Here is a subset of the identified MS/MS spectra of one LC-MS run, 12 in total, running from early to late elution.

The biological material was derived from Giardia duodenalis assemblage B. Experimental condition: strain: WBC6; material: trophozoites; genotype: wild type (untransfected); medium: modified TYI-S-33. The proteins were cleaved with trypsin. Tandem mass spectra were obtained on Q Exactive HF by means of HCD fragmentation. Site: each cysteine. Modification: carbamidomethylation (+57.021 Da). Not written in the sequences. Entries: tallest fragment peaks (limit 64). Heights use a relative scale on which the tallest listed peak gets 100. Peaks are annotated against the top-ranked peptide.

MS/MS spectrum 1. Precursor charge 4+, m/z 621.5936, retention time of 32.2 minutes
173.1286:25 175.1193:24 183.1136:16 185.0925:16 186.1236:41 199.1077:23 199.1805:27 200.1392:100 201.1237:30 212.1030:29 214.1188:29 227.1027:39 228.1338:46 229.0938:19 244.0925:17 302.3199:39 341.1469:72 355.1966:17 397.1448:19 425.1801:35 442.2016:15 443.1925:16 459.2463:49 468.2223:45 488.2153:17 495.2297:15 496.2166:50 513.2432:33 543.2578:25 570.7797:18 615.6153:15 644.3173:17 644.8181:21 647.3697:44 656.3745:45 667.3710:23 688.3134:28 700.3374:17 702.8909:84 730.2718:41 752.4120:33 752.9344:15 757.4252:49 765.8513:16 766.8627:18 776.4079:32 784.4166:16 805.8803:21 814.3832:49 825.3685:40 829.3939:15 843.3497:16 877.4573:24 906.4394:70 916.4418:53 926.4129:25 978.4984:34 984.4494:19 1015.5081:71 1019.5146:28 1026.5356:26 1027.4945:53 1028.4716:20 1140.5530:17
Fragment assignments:
* 647.3697 = y6
* 776.4079 = y7 +E
* 877.4573 = y8 +T
* 978.4984 = y9 +T
* 667.3710 = b12^2+
* 702.8909 = b13^2+ +A
* 752.4120 = b14^2+ +V
* 201.1237 = a2
Possible identities:
  DLRVPKPGHSFVAVTTEGSKLDK as its M+2 isotope (fairly confident)

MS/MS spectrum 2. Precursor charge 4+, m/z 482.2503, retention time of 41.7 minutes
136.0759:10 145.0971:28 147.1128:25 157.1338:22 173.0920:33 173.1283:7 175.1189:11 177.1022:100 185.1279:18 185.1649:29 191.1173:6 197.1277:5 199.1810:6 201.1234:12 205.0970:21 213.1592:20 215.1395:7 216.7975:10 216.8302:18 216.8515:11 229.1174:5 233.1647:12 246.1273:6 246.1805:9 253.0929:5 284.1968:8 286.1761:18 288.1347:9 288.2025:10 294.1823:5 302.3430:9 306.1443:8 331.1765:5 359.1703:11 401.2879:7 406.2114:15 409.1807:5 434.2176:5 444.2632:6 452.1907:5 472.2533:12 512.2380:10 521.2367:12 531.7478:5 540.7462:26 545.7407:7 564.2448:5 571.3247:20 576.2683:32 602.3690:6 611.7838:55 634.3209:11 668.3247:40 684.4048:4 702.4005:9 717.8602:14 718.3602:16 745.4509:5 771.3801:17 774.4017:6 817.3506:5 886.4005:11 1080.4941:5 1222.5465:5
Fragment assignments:
* 147.1128 = y1 +K
* 246.1805 = y2 +V
* 406.2114 = y3 +C
* 521.2367 = y4 +D
* 634.3209 = y5 +L
* 771.3801 = y6 +H
* 886.4005 = y7 +D
* 512.2380 = y8^2+ +H
* 1080.4941 = y9 +G
* 540.7462 = y9^2+
* 576.2683 = y10^2+ +A
* 611.7838 = y11^2+ +A
* 668.3247 = y12^2+ +L
* 717.8602 = y13^2+ +V
* 774.4017 = y14^2+ +L
* 205.0970 = b2 +GF
* 306.1443 = b3 +T
* 531.7478 = y9-H2O^2+
* 288.1347 = b3-H2O
* 359.1703 = b4-H2O
* 472.2533 = b5-H2O
* 571.3247 = b6-H2O
* 684.4048 = b7-H2O
* 177.1022 = a2
* 145.0971 = int TA-CO
* 157.1338 = int AL-CO
* 173.0920 = int TA
* 185.1279 = int AL
* 185.1649 = int LV-CO
* 201.1234 = int LD-CO
* 213.1592 = int LV
* 229.1174 = int LD
* 253.0929 = int HD
* 284.1968 = int ALV
* 286.1761 = int TAL
* 718.3602 = y13^2+ iso1
Possible identities:
  GFTALVLAAGHDHLDCVK as its M+2 isotope (confident)

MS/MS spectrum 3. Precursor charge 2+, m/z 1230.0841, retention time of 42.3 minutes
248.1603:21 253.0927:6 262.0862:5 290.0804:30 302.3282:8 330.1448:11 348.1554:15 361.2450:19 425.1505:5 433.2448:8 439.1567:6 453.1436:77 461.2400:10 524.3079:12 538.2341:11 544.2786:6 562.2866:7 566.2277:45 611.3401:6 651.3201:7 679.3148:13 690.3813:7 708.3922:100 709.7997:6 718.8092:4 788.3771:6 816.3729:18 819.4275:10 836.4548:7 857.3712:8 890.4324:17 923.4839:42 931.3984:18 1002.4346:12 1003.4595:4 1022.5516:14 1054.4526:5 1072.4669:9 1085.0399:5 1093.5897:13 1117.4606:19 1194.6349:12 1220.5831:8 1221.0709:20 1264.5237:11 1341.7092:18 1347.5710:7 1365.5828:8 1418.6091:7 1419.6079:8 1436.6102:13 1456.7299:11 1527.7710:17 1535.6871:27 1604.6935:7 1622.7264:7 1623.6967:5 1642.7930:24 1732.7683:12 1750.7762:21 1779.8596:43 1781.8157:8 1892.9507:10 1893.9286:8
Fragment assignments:
* 248.1603 = y2 +TK
* 361.2450 = y3 +L
* 524.3079 = y4 +Y
* 611.3401 = y5 +S
* 708.3922 = y6 +P
* 836.4548 = y7 +Q
* 923.4839 = y8 +S
* 1022.5516 = y9 +V
* 1093.5897 = y10 +A
* 1194.6349 = y11 +T
* 1341.7092 = y12 +F
* 1456.7299 = y13 +D
* 1527.7710 = y14 +A
* 1642.7930 = y15 +D
* 1779.8596 = y16 +H
* 890.4324 = y16^2+
* 1892.9507 = y17 +I
* 1085.0399 = y19^2+ +YL
* 290.0804 = b2 +CE
* 453.1436 = b3 +Y
* 566.2277 = b4 +L
* 679.3148 = b5 +I
* 816.3729 = b6 +H
* 931.3984 = b7 +D
* 1002.4346 = b8 +A
* 1117.4606 = b9 +D
* 1264.5237 = b10 +F
* 1365.5828 = b11 +T
* 1436.6102 = b12 +A
* 718.8092 = b12^2+
* 1535.6871 = b13 +V
* 1622.7264 = b14 +S
* 1750.7762 = b15 +Q
* 690.3813 = y6-H2O
* 819.4275 = y7-NH3
* 1347.5710 = b11-H2O
* 1418.6091 = b12-H2O
* 709.7997 = b12-H2O^2+
* 1604.6935 = b14-H2O
* 1732.7683 = b15-H2O
* 262.0862 = a2
* 425.1505 = a3
* 538.2341 = a4
* 651.3201 = a5
* 788.3771 = a6
* 1220.5831 = precursor-H2O^2+
* 1221.0709 = precursor-NH3^2+
* 253.0927 = int HD
* 330.1448 = int PSY-H2O
* 348.1554 = int PSY
* 439.1567 = int HDAD
* 461.2400 = int PSYL
* 562.2866 = int PSYLT
* 1419.6079 = b12-H2O iso1
Possible identities:
  CEYLIHDADFTAVSQPSYLTK as its M+1 isotope (confident)

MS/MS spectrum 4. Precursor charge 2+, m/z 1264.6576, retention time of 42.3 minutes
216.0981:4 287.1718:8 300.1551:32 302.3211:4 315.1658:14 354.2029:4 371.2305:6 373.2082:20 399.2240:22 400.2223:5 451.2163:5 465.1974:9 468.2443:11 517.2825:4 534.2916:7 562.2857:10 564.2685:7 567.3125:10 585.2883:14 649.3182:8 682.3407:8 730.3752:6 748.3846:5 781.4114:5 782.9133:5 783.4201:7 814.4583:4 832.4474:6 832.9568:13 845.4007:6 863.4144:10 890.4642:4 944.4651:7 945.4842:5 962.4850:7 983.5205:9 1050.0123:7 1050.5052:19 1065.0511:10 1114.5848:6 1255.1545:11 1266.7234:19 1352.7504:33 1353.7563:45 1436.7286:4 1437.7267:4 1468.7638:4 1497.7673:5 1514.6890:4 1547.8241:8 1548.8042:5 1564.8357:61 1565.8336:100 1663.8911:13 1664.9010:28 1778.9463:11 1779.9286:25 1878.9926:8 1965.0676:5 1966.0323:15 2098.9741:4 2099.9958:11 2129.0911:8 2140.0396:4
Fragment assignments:
* 1266.7234 = y11
* 1353.7563 = y12 +S
* 1468.7638 = y13 +D
* 1565.8336 = y14 +P
* 783.4201 = y14^2+
* 1664.9010 = y15 +V
* 832.9568 = y15^2+
* 1779.9286 = y16 +D
* 890.4642 = y16^2+
* 1878.9926 = y17 +V
* 1966.0323 = y18 +S
* 983.5205 = y18^2+
* 2129.0911 = y19 +Y
* 1065.0511 = y19^2+
* 1114.5848 = y20^2+ +V
* 300.1551 = b3 +GIE
* 399.2240 = b4 +V
* 562.2857 = b5 +Y
* 649.3182 = b6 +S
* 748.3846 = b7 +V
* 863.4144 = b8 +D
* 962.4850 = b9 +V
* 371.2305 = y3-H2O
* 1547.8241 = y14-H2O
* 1548.8042 = y14-NH3
* 730.3752 = b7-H2O
* 845.4007 = b8-H2O
* 944.4651 = b9-H2O
* 1437.7267 = b14-H2O
* 1255.1545 = precursor-H2O^2+
Possible identities:
  GIEVYSVDVPDSPPTRPSIEQ(+0.98)LK as its M+1 isotope (fairly confident)

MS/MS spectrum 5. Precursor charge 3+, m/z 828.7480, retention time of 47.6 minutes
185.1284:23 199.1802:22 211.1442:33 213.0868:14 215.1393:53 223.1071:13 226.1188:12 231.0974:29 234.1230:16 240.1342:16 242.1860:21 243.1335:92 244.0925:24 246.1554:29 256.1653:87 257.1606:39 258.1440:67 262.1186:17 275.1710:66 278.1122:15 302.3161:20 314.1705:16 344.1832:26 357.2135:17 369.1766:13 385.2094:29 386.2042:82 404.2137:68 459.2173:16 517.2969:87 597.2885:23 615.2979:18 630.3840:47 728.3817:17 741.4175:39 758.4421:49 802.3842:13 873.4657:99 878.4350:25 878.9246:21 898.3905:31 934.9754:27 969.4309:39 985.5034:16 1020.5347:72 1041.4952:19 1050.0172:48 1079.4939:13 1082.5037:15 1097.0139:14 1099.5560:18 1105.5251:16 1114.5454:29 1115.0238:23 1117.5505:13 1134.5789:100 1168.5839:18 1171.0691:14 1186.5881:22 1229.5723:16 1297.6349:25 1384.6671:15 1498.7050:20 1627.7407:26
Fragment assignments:
* 275.1710 = y2 +QK
* 404.2137 = y3 +E
* 517.2969 = y4 +L
* 630.3840 = y5 +L
* 758.4421 = y6 +Q
* 873.4657 = y7 +D
* 1020.5347 = y8 +F
* 1134.5789 = y9 +N
* 1297.6349 = y10 +Y
* 1384.6671 = y11 +S
* 1498.7050 = y12 +N
* 1627.7407 = y13 +E
* 878.4350 = y14^2+ +K
* 934.9754 = y15^2+ +L
* 1050.0172 = y17^2+ +TE
* 1114.5454 = y18^2+ +E
* 1171.0691 = y19^2+ +L
* 256.1653 = b3 +AAL
* 385.2094 = b4 +E
* 615.2979 = b6 +TE
* 728.3817 = b7 +L
* 985.5034 = b9 +KE
* 1099.5560 = b10 +N
* 1186.5881 = b11 +S
* 257.1606 = y2-H2O
* 258.1440 = y2-NH3
* 386.2042 = y3-H2O
* 741.4175 = y6-NH3
* 1117.5505 = y9-NH3
* 1041.4952 = y17-NH3^2+
* 1105.5251 = y18-H2O^2+
* 597.2885 = b6-H2O
* 1168.5839 = b11-H2O
* 357.2135 = a4
* 185.1284 = int AL
* 213.0868 = int ET-H2O
* 215.1393 = int LE-CO
* 231.0974 = int ET
* 234.1230 = int NF-CO
* 242.1860 = int LK
* 243.1335 = int LE
* 244.0925 = int EN
* 262.1186 = int NF
* 278.1122 = int YN
* 314.1705 = int ALE
* 344.1832 = int LET
* 459.2173 = int KENS
Possible identities:
  AALETELKENSYNFDQLLEQK as its M+1 isotope (confident)

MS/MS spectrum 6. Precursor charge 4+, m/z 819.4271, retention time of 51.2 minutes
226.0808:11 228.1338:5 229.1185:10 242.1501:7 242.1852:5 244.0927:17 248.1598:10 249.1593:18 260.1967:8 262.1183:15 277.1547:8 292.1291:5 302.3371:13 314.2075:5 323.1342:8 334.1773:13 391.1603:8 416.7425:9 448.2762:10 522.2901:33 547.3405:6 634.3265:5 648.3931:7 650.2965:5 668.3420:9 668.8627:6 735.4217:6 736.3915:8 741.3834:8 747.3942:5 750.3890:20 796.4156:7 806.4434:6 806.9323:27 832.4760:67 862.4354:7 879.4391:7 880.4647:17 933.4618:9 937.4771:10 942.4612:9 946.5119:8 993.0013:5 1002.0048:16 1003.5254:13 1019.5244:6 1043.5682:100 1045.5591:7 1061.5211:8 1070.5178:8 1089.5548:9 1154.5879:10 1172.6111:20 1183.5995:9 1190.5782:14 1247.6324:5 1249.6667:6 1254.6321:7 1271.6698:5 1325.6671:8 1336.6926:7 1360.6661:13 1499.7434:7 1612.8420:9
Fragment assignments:
* 248.1598 = y2 +TK
* 448.2762 = y4 +TV
* 547.3405 = y5 +V
* 648.3931 = y6 +T
* 735.4217 = y7 +S
* 832.4760 = y8 +P
* 416.7425 = y8^2+
* 946.5119 = y9 +N
* 1043.5682 = y10 +P
* 522.2901 = y10^2+
* 1172.6111 = y11 +E
* 1271.6698 = y12 +V
* 242.1852 = b2 +LK
* 1249.6667 = b11
* 1336.6926 = b12 +S
* 668.8627 = b12^2+
* 750.3890 = b13^2+ +Y
* 1612.8420 = b14 +L
* 806.9323 = b14^2+
* 880.4647 = b15^2+ +F
* 937.4771 = b16^2+ +N
* 1002.0048 = b17^2+ +E
* 668.3420 = b17^3+
* 1154.5879 = y11-H2O
* 879.4391 = y16-NH3^2+
* 741.3834 = b13-H2O^2+
* 993.0013 = b17-H2O^2+
* 226.0808 = int NE-H2O
* 229.1185 = int DI
* 244.0927 = int NE
* 249.1593 = int YL-CO
* 262.1183 = int FN
* 277.1547 = int YL
* 391.1603 = int FNE
Possible identities:
  LKDILASHEIESYLFNEVEPNPSTVTVTK as its M+1 isotope (confident)

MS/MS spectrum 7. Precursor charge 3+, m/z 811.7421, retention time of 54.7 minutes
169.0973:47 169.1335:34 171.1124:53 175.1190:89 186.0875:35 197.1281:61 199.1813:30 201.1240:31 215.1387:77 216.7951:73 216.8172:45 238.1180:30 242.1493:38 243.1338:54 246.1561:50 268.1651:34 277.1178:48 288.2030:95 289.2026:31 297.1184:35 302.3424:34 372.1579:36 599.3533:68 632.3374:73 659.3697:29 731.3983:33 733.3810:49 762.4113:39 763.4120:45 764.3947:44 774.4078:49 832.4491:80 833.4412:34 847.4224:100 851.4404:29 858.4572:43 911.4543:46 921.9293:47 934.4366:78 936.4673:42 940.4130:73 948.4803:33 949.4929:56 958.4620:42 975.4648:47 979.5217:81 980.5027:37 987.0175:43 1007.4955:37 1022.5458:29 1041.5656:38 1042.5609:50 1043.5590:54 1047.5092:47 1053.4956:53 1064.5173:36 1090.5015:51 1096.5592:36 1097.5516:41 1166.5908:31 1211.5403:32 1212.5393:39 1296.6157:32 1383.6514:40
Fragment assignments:
* 175.1190 = y1 +R
* 246.1561 = y2 +A
* 632.3374 = y6
* 733.3810 = y7 +T
* 847.4224 = y8 +N
* 1090.5015 = y10 +DQ
* 243.1338 = b2 +LE
* 958.4620 = y9-NH3
* 215.1387 = a2
Possible identities:
  LEGSPAVTLVFEVDQNTGSIEAR as its M+1 isotope (fairly confident)

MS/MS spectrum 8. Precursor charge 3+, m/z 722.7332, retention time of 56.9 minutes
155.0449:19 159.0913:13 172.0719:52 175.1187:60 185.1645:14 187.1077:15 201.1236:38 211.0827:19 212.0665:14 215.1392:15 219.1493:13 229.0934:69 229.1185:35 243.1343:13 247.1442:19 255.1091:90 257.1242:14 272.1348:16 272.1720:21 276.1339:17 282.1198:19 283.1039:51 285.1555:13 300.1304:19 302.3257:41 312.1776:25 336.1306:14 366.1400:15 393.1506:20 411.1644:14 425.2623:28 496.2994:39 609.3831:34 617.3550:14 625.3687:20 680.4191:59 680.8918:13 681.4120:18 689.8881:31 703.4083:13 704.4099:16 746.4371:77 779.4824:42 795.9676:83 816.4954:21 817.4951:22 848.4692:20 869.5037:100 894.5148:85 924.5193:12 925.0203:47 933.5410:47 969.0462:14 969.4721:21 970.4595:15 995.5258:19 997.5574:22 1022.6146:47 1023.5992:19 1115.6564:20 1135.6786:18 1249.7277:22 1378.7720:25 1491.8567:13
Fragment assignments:
* 175.1187 = y1 +R
* 312.1776 = y2 +H
* 425.2623 = y3 +L
* 496.2994 = y4 +A
* 609.3831 = y5 +L
* 680.4191 = y6 +A
* 779.4824 = y7 +V
* 894.5148 = y8 +D
* 1022.6146 = y9 +K
* 1135.6786 = y10 +L
* 1249.7277 = y11 +N
* 625.3687 = y11^2+
* 1378.7720 = y12 +E
* 689.8881 = y12^2+
* 1491.8567 = y13 +I
* 746.4371 = y13^2+
* 795.9676 = y14^2+ +V
* 869.5037 = y15^2+ +F
* 933.5410 = y16^2+ +Q
* 969.0462 = y17^2+ +A
* 997.5574 = y18^2+ +G
* 172.0719 = b2 +GN
* 229.0934 = b3 +G
* 300.1304 = b4 +A
* 680.8918 = y12-H2O^2+
* 924.5193 = y16-H2O^2+
* 925.0203 = y16-NH3^2+
* 155.0449 = b2-NH3
* 211.0827 = b3-H2O
* 212.0665 = b3-NH3
* 282.1198 = b4-H2O
* 283.1039 = b4-NH3
* 411.1644 = b5-NH3
* 272.1348 = a4
* 215.1392 = int IE-CO
* 219.1493 = int FV-CO
* 243.1343 = int IE
* 247.1442 = int FV
* 257.1242 = int GAQ
* 276.1339 = int QF
Possible identities:
  GNGAQFVIENLKDVALALHR as its M+1 isotope (confident)

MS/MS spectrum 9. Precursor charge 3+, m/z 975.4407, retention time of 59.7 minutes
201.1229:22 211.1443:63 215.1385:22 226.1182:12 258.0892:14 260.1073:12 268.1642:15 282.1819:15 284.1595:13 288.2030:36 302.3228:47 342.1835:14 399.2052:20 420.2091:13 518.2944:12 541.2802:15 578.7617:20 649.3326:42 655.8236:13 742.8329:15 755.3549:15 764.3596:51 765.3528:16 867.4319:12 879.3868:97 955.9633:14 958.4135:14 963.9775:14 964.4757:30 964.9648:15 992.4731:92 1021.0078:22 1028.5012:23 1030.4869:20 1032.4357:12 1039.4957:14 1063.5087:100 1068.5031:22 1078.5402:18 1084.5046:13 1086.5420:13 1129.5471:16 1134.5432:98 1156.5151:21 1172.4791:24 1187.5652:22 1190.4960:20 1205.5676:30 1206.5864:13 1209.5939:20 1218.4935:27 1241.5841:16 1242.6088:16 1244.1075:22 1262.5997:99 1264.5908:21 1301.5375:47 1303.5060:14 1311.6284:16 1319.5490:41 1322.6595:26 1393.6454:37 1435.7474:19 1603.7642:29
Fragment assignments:
* 288.2030 = y2 +LR
* 518.2944 = y4 +TE
* 649.3326 = y5 +M
* 764.3596 = y6 +D
* 879.3868 = y7 +D
* 992.4731 = y8 +I
* 1063.5087 = y9 +A
* 1134.5432 = y10 +A
* 1205.5676 = y11 +A
* 1262.5997 = y12 +G
* 1393.6454 = y13 +M
* 1603.7642 = y15 +PL
* 1311.6284 = y23^2+
* 1218.4935 = b10
* 1319.5490 = b11 +T
* 765.3528 = b13^2+ +PL
* 1187.5652 = y11-H2O
* 1301.5375 = b11-H2O
* 1190.4960 = a10
* 211.1443 = int PL
* 260.1073 = int MGA
* 342.1835 = int PLM
* 399.2052 = int PLMG
* 541.2802 = int PLMGAA
Possible identities:
  ENGFHQFDGWTPLMGAAAIDDMTELR as its M+2 isotope (confident)

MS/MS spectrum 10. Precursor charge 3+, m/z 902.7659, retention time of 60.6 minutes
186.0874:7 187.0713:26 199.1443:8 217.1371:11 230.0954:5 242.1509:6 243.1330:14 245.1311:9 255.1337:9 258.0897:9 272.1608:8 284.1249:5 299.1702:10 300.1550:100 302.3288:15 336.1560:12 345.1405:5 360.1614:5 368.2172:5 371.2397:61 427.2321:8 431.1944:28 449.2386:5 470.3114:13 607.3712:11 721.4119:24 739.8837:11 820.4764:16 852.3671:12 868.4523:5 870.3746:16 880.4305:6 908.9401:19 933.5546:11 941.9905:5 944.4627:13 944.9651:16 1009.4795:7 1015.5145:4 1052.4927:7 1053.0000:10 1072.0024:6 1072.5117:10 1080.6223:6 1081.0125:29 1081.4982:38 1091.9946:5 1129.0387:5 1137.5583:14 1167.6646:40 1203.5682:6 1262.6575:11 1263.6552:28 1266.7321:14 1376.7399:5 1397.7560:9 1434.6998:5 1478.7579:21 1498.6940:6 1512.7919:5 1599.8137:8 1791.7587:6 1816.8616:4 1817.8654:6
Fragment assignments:
* 371.2397 = y3 +PVR
* 470.3114 = y4 +V
* 607.3712 = y5 +H
* 721.4119 = y6 +N
* 820.4764 = y7 +V
* 933.5546 = y8 +L
* 1080.6223 = y9 +F
* 1167.6646 = y10 +S
* 1266.7321 = y11 +V
* 1397.7560 = y12 +M
* 1512.7919 = y13 +D
* 1599.8137 = y14 +S
* 880.4305 = y15^2+ +C
* 1816.8616 = y16 +G
* 908.9401 = y16^2+
* 944.4627 = y17^2+ +A
* 1052.4927 = y19^2+ +SE
* 1081.0125 = y20^2+ +G
* 1137.5583 = y21^2+ +L
* 187.0713 = b2 +DA
* 300.1550 = b3 +L
* 431.1944 = b4 +M
* 1072.0024 = y20-H2O^2+
* 1072.5117 = y20-NH3^2+
* 1129.0387 = y21-NH3^2+
* 272.1608 = a3
* 217.1371 = int LM-CO
* 245.1311 = int LM
* 345.1405 = int GSEA
* 944.9651 = y17^2+ iso1
* 1053.0000 = y19^2+ iso1
* 1817.8654 = y16 iso1
Possible identities:
  DALMLGSEAGCSDMVSFLVNHVPVR as its M+2 isotope (confident)

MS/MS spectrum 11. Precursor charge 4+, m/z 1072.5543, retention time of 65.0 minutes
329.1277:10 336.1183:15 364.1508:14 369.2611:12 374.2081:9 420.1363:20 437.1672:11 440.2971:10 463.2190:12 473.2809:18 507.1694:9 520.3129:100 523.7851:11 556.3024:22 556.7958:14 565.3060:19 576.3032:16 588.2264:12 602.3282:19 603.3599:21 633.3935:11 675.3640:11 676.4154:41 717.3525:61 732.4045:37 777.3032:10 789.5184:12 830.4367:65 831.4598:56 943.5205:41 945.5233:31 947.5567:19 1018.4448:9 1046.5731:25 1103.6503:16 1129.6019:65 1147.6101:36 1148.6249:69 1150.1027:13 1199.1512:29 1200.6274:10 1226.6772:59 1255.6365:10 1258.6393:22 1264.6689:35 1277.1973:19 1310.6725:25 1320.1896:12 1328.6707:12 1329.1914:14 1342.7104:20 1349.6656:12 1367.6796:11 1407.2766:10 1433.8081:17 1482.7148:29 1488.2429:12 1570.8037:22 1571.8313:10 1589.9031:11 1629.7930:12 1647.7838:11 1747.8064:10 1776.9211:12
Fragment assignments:
* 520.3129 = y4
* 633.3935 = y5 +L
* 947.5567 = y8 +SNL
* 1433.8081 = y14
* 1148.6249 = y22^2+
* 1199.1512 = y23^2+ +T
* 1264.6689 = y24^2+ +M
* 1488.2429 = y28^2+
* 369.2611 = b3 +RLV
* 440.2971 = b4 +A
* 603.3599 = b5 +Y
* 732.4045 = b6 +E
* 831.4598 = b7 +V
* 945.5233 = b8 +N
* 1046.5731 = b9 +T
* 523.7851 = b9^2+
* 1147.6101 = b10 +T
* 1310.6725 = b11 +Y
* 1367.6796 = b12 +G
* 1482.7148 = b13 +D
* 1629.7930 = b14 +F
* 1320.1896 = y25-NH3^2+
* 1129.6019 = b10-H2O
* 565.3060 = b10-H2O^2+
* 1349.6656 = b12-H2O
* 336.1183 = int YGD
* 364.1508 = int AYE
* 374.2081 = int LPY
* 437.1672 = int TYGD
* 463.2190 = int VAYE
Possible identities:
  RLVAYEVNTTYGDFQMTPLMLAAEHGSTAAVSNLLPYLK as its M+2 isotope (confident)

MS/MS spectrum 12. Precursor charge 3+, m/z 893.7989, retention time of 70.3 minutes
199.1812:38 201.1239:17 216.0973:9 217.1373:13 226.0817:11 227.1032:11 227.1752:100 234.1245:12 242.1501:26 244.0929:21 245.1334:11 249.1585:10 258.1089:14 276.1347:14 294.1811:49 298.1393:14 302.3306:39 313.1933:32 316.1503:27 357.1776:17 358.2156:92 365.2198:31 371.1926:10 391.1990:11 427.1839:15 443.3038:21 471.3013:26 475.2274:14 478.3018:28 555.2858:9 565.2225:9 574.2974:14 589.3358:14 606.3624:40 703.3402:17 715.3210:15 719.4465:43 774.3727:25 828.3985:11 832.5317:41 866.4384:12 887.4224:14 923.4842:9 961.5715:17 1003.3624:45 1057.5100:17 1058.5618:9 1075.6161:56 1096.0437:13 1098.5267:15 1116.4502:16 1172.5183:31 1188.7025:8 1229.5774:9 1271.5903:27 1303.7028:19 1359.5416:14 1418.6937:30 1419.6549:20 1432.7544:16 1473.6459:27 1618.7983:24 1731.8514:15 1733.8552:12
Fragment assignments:
* 294.1811 = y2 +FK
* 365.2198 = y3 +A
* 478.3018 = y4 +L
* 606.3624 = y5 +Q
* 719.4465 = y6 +I
* 832.5317 = y7 +L
* 961.5715 = y8 +E
* 1075.6161 = y9 +N
* 1188.7025 = y10 +I
* 1432.7544 = y12 +ED
* 227.1752 = b2 +IL
* 358.2156 = b3 +M
* 471.3013 = b4 +L
* 589.3358 = y5-NH3
* 199.1812 = a2
* 443.3038 = a4
* 216.0973 = int NE-CO
* 217.1373 = int LM-CO
* 226.0817 = int NE-H2O
* 242.1501 = int IQ
* 244.0929 = int NE
* 245.1334 = int LM
* 357.1776 = int INE
* 427.1839 = int PVDD
Possible identities:
  ILMLPVDDSNM(+15.99)EDINELIQLAFK as its M+2 isotope (fairly confident)